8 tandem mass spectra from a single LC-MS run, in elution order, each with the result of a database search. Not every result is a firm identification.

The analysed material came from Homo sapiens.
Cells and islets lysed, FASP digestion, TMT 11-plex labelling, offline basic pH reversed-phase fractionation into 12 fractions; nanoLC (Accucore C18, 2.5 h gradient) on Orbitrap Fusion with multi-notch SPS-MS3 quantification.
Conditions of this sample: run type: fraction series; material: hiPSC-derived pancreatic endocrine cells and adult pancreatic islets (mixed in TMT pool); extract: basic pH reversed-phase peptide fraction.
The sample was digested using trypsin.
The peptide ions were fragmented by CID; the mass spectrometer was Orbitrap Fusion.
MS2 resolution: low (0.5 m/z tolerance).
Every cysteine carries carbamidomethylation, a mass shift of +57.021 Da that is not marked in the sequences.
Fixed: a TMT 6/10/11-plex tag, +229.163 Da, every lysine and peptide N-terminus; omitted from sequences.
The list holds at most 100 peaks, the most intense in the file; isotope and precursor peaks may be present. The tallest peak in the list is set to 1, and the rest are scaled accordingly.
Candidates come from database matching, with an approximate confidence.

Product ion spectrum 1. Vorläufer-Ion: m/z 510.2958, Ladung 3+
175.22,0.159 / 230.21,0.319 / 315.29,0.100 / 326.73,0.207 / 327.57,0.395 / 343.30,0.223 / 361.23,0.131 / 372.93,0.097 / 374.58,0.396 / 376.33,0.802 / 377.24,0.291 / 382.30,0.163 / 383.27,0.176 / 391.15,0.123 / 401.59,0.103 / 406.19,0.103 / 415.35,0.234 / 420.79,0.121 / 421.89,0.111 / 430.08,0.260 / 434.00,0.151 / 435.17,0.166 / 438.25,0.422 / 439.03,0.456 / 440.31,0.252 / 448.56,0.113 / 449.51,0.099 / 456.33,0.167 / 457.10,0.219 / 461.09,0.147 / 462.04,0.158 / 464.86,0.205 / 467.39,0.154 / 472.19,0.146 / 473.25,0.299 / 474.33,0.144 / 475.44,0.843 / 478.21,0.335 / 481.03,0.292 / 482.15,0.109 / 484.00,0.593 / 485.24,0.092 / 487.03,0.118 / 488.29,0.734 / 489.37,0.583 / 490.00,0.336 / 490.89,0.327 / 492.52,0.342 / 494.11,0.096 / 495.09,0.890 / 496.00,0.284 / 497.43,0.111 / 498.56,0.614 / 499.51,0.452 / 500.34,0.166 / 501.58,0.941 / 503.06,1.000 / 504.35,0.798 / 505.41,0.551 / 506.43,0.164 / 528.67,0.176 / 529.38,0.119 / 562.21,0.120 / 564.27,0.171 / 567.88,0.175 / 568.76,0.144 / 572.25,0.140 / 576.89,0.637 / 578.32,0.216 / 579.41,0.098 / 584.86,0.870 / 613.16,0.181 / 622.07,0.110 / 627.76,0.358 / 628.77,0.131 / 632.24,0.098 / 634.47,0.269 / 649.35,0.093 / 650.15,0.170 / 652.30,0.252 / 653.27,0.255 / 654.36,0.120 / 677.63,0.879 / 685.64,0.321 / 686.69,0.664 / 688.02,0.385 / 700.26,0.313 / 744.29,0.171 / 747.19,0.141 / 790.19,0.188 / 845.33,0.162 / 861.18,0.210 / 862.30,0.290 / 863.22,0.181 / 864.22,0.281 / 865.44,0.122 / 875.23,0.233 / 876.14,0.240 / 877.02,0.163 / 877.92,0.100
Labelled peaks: -
Suggested sequence: no confident match

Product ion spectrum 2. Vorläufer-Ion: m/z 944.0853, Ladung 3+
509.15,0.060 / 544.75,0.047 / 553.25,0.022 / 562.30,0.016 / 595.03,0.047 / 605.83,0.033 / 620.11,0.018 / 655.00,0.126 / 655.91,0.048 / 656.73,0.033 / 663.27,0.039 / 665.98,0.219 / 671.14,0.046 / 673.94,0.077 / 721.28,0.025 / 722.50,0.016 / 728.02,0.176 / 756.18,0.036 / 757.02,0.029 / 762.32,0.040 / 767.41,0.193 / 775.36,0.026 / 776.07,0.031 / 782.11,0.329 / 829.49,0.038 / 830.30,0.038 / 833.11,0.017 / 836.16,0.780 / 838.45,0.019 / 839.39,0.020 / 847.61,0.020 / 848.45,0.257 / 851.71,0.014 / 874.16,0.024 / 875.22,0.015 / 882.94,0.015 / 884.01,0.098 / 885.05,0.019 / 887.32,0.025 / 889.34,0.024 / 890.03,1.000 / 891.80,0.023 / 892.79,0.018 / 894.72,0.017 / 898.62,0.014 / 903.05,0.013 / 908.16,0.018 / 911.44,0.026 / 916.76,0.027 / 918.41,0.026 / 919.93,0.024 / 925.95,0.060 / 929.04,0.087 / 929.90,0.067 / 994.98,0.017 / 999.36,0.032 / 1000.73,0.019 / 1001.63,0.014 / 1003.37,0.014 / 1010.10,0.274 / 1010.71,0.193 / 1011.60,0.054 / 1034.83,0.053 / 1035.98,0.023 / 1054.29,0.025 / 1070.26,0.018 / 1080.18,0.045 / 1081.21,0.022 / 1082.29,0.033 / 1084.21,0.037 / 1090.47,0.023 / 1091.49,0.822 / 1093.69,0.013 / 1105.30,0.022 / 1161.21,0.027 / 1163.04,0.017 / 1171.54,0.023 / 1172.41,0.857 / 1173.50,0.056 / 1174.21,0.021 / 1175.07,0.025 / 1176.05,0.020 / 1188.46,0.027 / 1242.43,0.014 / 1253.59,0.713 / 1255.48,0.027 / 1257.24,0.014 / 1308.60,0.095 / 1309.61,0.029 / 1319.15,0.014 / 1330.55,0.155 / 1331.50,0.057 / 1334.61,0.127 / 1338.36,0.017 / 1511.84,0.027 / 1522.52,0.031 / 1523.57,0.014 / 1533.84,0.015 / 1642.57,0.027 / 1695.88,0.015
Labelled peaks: -
Suggested sequence: unidentified

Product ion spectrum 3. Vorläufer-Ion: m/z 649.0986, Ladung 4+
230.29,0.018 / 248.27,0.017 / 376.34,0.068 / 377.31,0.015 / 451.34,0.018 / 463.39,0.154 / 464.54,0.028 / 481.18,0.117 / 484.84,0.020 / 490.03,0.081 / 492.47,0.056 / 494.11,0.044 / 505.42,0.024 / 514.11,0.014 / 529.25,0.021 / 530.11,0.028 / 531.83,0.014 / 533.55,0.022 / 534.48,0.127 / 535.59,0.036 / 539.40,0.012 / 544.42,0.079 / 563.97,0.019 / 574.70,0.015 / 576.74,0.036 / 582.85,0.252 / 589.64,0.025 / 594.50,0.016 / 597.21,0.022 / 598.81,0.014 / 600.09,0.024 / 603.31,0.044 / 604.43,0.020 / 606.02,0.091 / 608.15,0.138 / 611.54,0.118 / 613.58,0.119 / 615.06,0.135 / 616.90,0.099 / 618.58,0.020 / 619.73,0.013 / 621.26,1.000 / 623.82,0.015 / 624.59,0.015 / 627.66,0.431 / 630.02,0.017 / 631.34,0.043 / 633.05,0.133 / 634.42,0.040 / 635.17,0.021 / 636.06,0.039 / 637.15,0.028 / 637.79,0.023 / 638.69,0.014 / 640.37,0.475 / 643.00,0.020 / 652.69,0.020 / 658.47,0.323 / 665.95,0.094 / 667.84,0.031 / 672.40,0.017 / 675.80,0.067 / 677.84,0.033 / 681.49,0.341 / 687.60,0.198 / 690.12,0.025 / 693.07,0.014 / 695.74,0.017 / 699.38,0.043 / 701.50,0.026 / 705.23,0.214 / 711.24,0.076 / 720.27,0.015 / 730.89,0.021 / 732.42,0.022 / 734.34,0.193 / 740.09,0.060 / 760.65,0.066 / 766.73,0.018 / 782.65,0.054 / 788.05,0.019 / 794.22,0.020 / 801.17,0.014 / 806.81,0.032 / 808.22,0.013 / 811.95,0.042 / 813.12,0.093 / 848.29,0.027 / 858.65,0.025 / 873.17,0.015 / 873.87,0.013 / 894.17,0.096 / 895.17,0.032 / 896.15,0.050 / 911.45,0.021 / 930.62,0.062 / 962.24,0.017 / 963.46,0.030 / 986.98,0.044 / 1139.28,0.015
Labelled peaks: y1 at 376.34, y1 13C at 377.31, y3 at 490.03, y4-H2O at 603.31, y4-H2O 13C at 604.43, y4 at 621.26, b13++ at 701.50, y13++ at 730.89, y5 at 734.34, b18++ at 930.62, b19++ at 986.98
Suggested sequence: HPSLNGGGALNGPGSWGALMGGK
Certainty: possible, 55%
Other possibilities: anything else - possible, 45%

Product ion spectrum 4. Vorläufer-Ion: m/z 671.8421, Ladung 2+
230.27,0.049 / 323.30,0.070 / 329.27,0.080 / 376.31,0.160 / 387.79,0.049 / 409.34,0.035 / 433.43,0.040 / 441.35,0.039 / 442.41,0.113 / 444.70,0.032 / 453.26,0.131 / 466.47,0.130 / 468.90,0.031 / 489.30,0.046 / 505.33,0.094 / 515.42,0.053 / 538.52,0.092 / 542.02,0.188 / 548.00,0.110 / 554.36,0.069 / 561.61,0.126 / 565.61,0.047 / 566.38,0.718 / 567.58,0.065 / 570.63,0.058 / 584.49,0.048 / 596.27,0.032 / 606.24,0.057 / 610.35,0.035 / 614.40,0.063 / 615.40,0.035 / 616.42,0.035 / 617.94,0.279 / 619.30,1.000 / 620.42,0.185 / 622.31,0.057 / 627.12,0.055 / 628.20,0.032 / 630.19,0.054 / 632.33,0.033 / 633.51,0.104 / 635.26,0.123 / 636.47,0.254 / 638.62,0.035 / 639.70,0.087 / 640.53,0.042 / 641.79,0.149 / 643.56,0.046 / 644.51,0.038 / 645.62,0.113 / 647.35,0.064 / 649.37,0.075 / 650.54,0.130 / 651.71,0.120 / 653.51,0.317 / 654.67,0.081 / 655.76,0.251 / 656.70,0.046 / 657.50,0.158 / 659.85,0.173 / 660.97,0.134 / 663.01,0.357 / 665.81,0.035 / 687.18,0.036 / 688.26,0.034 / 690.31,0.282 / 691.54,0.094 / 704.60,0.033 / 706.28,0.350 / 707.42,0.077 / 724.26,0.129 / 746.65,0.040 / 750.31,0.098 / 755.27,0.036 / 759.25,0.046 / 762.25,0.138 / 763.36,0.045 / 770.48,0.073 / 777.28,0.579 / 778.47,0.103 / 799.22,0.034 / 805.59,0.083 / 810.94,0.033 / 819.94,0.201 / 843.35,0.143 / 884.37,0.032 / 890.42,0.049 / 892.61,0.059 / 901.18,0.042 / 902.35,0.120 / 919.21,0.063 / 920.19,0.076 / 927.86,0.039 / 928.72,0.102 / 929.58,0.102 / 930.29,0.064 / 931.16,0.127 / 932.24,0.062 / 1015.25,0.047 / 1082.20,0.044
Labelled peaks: -
Suggested sequence: no peptide assigned

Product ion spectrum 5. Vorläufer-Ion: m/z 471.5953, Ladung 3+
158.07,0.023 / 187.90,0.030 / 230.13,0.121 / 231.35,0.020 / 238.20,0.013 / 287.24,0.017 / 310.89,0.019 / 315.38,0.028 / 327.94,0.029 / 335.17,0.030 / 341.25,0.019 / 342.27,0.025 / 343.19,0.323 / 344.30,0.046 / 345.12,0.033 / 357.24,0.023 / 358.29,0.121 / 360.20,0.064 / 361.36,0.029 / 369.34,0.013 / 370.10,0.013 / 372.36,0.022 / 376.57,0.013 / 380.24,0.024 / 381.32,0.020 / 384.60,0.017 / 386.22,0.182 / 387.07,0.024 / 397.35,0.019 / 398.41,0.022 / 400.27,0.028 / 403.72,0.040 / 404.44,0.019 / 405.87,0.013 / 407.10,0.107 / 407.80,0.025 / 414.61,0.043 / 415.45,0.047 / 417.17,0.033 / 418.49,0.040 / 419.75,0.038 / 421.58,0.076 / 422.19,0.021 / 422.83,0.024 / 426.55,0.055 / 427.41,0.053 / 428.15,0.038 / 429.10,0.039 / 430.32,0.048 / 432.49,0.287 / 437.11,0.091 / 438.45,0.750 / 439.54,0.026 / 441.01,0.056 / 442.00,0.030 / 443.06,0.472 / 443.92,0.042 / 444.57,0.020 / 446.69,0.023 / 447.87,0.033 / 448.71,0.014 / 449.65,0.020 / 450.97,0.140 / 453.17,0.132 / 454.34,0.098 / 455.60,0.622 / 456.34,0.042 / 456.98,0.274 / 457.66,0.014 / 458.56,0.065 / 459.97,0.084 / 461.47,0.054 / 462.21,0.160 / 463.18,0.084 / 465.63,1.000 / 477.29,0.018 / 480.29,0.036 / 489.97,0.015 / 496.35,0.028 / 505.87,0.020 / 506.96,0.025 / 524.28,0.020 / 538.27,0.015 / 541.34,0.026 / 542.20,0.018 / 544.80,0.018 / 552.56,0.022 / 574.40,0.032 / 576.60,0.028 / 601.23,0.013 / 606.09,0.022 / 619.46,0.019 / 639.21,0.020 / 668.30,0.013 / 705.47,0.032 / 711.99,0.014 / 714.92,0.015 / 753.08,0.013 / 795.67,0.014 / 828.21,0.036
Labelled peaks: -
Suggested sequence: no confident match

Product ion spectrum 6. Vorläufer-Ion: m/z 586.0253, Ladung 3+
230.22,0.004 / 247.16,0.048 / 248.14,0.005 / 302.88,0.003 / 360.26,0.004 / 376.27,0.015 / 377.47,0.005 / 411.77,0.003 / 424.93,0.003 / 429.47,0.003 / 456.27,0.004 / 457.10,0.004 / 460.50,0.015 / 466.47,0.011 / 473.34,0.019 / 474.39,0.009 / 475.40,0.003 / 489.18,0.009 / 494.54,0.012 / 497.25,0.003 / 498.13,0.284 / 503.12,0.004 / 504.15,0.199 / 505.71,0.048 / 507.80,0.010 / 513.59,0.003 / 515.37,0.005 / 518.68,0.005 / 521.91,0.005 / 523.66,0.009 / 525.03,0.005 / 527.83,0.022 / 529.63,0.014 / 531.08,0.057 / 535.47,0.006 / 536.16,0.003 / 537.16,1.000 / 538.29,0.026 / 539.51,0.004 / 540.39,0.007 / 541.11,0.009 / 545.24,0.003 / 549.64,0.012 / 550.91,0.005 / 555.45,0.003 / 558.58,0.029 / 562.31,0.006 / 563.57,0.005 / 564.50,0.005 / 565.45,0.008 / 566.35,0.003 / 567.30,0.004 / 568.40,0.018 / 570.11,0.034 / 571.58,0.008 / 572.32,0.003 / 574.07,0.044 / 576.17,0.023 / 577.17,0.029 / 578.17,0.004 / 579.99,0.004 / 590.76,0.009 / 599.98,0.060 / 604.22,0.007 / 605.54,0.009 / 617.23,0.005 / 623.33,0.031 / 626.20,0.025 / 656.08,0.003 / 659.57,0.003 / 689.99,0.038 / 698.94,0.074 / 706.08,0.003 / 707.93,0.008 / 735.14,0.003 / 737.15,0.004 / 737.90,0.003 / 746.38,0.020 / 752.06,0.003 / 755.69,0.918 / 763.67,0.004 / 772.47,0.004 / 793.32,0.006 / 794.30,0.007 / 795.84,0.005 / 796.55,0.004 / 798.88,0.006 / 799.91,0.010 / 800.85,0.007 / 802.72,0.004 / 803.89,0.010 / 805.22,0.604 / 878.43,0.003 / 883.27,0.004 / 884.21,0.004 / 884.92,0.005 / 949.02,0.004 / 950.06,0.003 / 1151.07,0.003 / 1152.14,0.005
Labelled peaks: -
Suggested sequence: not identified

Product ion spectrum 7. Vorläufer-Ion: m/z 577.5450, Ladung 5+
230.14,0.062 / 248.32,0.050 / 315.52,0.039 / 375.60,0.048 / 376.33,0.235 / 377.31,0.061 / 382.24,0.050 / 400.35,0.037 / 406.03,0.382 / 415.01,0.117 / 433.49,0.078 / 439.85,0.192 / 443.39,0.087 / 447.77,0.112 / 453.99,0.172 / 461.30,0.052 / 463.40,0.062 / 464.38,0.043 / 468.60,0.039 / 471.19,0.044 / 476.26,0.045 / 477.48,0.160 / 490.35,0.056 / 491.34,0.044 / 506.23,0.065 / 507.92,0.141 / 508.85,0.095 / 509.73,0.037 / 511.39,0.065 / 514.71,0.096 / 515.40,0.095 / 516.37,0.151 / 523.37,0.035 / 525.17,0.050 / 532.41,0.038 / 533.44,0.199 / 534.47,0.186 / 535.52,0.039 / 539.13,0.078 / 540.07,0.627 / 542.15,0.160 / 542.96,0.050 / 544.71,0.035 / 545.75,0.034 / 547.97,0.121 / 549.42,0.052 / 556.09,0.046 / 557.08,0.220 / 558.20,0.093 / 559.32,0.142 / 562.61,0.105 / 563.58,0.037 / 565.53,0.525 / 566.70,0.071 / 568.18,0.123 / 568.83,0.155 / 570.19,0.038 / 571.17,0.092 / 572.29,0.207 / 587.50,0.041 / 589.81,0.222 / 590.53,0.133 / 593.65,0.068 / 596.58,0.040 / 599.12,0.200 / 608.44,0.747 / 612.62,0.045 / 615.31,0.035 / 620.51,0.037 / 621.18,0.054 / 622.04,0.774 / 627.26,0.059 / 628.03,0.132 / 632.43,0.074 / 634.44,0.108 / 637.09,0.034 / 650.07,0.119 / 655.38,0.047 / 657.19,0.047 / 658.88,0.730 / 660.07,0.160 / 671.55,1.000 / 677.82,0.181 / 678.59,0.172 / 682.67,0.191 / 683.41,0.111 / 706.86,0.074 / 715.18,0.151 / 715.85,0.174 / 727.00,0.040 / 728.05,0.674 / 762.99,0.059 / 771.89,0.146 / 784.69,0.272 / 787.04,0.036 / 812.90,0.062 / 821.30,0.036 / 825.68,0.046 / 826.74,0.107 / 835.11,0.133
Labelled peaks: -
Suggested sequence: unidentified

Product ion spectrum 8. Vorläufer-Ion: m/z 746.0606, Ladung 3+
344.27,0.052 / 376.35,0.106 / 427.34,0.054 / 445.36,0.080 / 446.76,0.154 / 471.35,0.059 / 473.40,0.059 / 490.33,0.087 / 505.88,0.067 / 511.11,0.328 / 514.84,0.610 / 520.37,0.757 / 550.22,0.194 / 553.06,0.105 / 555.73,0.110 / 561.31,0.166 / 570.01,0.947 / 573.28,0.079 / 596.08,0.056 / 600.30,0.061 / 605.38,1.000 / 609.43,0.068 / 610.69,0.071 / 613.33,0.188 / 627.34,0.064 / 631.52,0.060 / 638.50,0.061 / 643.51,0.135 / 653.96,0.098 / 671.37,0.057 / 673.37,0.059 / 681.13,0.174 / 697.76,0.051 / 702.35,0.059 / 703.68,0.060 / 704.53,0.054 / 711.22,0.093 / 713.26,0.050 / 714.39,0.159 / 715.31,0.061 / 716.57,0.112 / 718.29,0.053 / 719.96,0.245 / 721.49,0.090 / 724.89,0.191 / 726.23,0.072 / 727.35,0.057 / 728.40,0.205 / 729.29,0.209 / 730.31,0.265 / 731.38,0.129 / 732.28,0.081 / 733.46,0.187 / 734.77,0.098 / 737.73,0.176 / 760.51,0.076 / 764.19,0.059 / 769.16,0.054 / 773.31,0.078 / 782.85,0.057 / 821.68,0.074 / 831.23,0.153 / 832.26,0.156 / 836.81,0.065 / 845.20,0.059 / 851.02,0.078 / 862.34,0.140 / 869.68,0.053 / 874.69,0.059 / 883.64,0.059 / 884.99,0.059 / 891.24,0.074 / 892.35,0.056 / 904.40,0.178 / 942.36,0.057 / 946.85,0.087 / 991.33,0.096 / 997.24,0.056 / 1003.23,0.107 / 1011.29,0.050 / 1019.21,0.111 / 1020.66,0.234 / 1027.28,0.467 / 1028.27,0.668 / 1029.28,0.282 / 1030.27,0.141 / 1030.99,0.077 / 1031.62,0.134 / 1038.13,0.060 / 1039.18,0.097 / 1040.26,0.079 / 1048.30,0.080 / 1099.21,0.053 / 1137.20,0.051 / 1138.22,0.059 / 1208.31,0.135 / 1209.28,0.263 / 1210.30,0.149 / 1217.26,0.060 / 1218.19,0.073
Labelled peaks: -
Suggested sequence: not identified